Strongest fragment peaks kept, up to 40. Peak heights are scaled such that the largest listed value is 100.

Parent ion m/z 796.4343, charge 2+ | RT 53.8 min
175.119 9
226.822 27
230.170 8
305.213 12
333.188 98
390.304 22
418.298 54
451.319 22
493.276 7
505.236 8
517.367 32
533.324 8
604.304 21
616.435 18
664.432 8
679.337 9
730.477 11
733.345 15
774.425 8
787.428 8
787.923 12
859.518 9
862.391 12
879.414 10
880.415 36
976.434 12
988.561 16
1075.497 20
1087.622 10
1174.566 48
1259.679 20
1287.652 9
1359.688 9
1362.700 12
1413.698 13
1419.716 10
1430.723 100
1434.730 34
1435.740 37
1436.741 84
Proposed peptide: [TMTpro]-IVVNEEVGDTGR
Confidence: 99%
Modified residues: a TMTpro tag on the N-terminus
Calculated monoisotopic mass: 1590.8538 Da
Mass error: +0.2 ppm
Intensity explained: 51%
Cleavages seen: 9 of 11
Observed mass: 1590.854 Da
Identified fragments: {"y1+": 175.119, "cleaved tag": 305.213, "y3+": 333.188, "a1+": 390.304, "b1+": 418.298, "y5+": 505.236, "b2+": 517.367, "y6+": 604.304, "b3+": 616.435, "b4+": 730.477, "y7+": 733.345, "parent-H2O++": 787.428, "parent-NH3++": 787.923, "b5+": 859.518, "y8+": 862.391, "y9+": 976.434, "b6+": 988.561, "y10+": 1075.497, "b7+": 1087.622, "y11+": 1174.566, "b9+": 1259.679}

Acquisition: Enzyme: trypsin. What were the spectra measured on? Orbitrap Fusion Lumos.